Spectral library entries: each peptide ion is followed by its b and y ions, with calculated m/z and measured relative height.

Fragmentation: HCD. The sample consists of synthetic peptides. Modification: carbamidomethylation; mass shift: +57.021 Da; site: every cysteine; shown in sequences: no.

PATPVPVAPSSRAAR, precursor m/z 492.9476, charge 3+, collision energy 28
169.097 21 b2
175.119 1 y1
270.145 23 b3
457.762 1 y9(2+)
466.266 2 b5
506.288 58 y10(2+)
555.823 7 y11(2+)
604.349 100 y12(2+)
654.873 34 y13(2+)
690.391 16 y14(2+)
1011.569 1 y10

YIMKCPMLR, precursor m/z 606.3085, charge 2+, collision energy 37
175.119 27 y1
277.155 30 b2
402.715 8 y6(2+)
419.243 3 y3
468.235 8 y7(2+)
516.296 56 y4
676.327 69 y5
804.422 49 y6
935.462 100 y7
1048.546 7 y8

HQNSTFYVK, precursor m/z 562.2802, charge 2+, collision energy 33
147.113 100 y1
246.181 50 y2
266.125 46 b2
380.168 9 b3
409.245 26 y3
467.200 7 b4
556.313 14 y4
568.247 23 b5
657.361 7 y5
715.316 96 b6
744.393 11 y6
858.436 45 y7
878.379 64 b7
977.448 16 b8
986.494 30 y8

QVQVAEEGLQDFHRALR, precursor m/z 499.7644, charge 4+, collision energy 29
175.119 7 y1
228.134 9 b2
258.174 1 y4(2+)
326.704 2 y5(2+)
348.190 2 y8(3+)
356.193 12 b3
385.884 3 y9(3+)
400.238 18 y6(2+)
404.891 6 y10(3+)
447.906 2 y11(3+)
455.261 16 b4
457.751 23 y7(2+)
490.920 2 y12(3+)
514.599 6 y13(3+)
521.781 67 y8(2+)
526.298 9 b5
547.622 2 y14(3+)
578.323 22 y9(2+)
606.833 100 y10(2+)
623.331 2 y16(3+)
655.341 7 b6
671.355 67 y11(2+)
735.876 40 y12(2+)
771.395 19 y13(2+)
799.469 1 y6
820.929 3 y14(2+)
841.405 4 b8

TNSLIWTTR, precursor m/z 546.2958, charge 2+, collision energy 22
175.119 5 y1
216.098 54 b2
276.167 6 y2
303.130 28 b3
377.214 23 y3
416.214 13 b4
529.298 15 b5
563.294 100 y4
676.378 96 y5
715.377 5 b6
789.462 44 y6
876.494 67 y7

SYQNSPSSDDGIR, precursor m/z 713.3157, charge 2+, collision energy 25
175.119 5 y1
251.103 14 b2
345.224 7 y3
379.161 17 b3
423.701 8 y8(2+)
460.251 5 y4
467.217 2 y9(2+)
493.204 11 b4
575.278 5 y5
580.236 36 b5
588.268 34 y11(2+)
662.310 6 y6
669.800 4 y12(2+)
749.342 7 y7
846.395 100 y8
933.427 31 y9
1047.470 40 y10
1175.529 6 y11